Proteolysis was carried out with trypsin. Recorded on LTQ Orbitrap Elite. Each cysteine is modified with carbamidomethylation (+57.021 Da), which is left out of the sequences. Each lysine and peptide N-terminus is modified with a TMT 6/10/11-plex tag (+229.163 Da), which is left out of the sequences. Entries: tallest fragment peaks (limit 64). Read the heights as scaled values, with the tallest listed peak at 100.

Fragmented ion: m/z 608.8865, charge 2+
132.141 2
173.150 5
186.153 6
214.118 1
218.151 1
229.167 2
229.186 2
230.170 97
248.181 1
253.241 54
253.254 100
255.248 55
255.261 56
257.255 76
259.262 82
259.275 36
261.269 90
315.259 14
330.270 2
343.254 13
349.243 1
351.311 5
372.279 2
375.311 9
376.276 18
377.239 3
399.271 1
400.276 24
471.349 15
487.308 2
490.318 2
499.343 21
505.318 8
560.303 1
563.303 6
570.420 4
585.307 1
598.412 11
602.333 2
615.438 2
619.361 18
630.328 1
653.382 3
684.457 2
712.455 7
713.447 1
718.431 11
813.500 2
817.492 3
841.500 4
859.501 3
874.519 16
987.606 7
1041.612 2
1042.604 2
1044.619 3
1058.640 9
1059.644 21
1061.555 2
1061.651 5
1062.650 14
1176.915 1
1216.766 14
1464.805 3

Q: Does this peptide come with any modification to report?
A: None.

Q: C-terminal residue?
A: K, that is, lysine.

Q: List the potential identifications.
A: LGVVNEK (secure)

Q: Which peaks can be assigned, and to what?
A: cleaved tag 230.170, a1+ 315.259, b1+ 343.254, a2+ 372.279, y1+ 376.276, b2+ 400.276, a3+ 471.349, y2-H2O+ 487.308, b3+ 499.343, y2+ 505.318, a4+ 570.420, b4+ 598.412, y3-NH3+ 602.333, y3+ 619.361, a5+ 684.457, b5+ 712.455, y4+ 718.431, a6+ 813.500, y5+ 817.492, b6+ 841.500, y6+ 874.519, precursor+ 1216.766

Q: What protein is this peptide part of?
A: Large subunit ribosomal protein L4e (MGAL_10B017633, A0A8B6BT14), residues 720 to 726 (other genes whose proteins hold it: 1).

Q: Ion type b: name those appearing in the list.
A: b1, b2, b3, b4, b5 and b6.

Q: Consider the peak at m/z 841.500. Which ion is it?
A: Peak m/z 841.500 -> b6+: the first 6 residues (LGVVNE), charge 1+.